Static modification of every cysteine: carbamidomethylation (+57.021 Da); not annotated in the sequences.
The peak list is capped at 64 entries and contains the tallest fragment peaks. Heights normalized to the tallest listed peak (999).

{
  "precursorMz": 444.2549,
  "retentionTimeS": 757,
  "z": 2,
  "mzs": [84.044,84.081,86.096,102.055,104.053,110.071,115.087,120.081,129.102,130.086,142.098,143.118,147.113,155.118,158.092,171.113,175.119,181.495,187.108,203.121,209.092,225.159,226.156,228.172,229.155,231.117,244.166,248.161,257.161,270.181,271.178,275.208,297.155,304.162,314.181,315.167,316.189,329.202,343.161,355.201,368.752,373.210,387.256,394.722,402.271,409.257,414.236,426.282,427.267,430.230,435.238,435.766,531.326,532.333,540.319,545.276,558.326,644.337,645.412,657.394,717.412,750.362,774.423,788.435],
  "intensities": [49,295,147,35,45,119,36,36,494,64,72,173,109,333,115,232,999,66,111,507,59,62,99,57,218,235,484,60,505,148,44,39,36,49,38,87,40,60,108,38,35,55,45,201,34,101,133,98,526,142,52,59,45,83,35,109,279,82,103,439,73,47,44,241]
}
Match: VMVKGEPK
Match confidence: 99%
Monoisotopic mass: 886.4946 Da
Precursor error: +0.7 ppm
Taxon: Toxoplasma gondii
Measured neutral mass: 886.495 Da
What each peak is:
| m/z | ion |
|---|---|
| 84.044 | Imm-E-H2O |
| 84.081 | Imm-K-NH3 |
| 102.055 | Imm-E |
| 104.053 | Imm-M |
| 129.102 | y1-H2O |
| 130.086 | y1-NH3 |
| 147.113 | y1 |
| 203.121 | a2 |
| 226.156 | y2-H2O |
| 231.117 | b2 |
| 244.166 | y2 |
| 297.155 | internal KGE-H2O |
| 315.167 | internal KGE |
| 329.202 | y6++ |
| 355.201 | y3-H2O |
| 373.210 | y3 |
| 394.722 | y7++ |
| 414.236 | internal VKGE |
| 430.230 | y4 |
| 540.319 | y5-H2O |
| 558.326 | y5 |
| 657.394 | y6 |
| 788.435 | y7 |

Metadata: Organism: Toxoplasma gondii ME49. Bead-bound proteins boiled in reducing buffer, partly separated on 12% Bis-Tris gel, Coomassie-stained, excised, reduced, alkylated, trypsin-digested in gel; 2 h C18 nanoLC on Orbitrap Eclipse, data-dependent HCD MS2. Conditions of this sample: strain: ME49; extract: in-gel tryptic digest. Protease used: trypsin. For these measurements the instrument was Orbitrap Eclipse.